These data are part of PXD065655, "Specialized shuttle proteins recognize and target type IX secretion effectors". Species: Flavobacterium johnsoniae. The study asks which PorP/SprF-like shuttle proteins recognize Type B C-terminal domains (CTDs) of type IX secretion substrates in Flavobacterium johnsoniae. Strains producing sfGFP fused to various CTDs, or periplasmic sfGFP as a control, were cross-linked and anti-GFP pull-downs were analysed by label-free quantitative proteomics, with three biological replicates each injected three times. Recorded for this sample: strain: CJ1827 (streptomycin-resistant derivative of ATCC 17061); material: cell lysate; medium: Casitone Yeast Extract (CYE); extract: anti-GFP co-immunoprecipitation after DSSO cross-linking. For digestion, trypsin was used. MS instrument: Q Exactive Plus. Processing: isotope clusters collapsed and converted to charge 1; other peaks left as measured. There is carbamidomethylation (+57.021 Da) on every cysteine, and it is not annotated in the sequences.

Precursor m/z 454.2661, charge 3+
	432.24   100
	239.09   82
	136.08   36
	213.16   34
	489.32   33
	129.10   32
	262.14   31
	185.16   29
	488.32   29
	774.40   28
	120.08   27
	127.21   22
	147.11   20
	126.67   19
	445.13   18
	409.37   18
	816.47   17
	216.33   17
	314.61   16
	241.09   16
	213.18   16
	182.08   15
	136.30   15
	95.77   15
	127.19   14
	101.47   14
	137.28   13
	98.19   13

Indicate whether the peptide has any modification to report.
Nope.

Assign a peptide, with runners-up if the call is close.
{"KFVLVNDLGLDK": "very high, 99%"}

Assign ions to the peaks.
m/z 120.08: Imm-F
m/z 129.10: y1-18
m/z 147.11: y1
m/z 262.14: y2
m/z 432.24: y4
m/z 488.32: b4
m/z 774.40: y7
m/z 816.47: b7

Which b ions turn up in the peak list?
b4 and b7.

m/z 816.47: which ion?
At m/z 816.47: b7, corresponding to the first 7 residues (KFVLVND), charge 1+.

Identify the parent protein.
6-phosphogluconolactonase (SAMN05444388_105195, A0A1M5P155), residues 177 to 188.